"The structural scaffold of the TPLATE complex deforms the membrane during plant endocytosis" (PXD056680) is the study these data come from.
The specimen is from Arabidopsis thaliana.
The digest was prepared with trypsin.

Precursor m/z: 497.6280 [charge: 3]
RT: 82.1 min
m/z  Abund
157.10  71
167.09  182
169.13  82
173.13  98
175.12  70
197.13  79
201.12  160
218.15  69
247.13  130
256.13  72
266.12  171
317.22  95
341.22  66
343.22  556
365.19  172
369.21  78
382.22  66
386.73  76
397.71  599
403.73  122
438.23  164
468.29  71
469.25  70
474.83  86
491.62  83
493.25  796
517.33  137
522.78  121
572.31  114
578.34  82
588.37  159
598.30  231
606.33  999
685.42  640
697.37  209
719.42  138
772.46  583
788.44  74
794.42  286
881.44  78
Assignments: 218.15 -> y2 +AK, 317.22 -> y3 +V, 517.33 -> y5 +SI, 588.37 -> y6 +A, 685.42 -> y7 +P, 343.22 -> y7^2+, 772.46 -> y8 +S, 386.73 -> y8^2+, 266.12 -> b2 +H[+57.0215]A, 365.19 -> b3 +V, 493.25 -> b4 +Q, 247.13 -> b4^2+, 606.33 -> b5 +L, 719.42 -> b6 +L, 403.73 -> b7^2+ +S, 201.12 -> y2-17, 788.44 -> b7-18, 522.78 -> b10-17^2+, 167.09 -> a1, 578.34 -> a5, 491.62 -> prec-18^3+, 256.13 -> SPA internal, 341.22 -> VQL internal, 369.21 -> LSPA internal
Best hit: H[+57.0215]AVQLLSPASIVAK
Posterior probability: 45%
Other possibilities: [+57.0215]-HAVQLLSPASIVAK (confidence 30%)
The fragments leave the site open.
Neutral mass: 1489.862 Da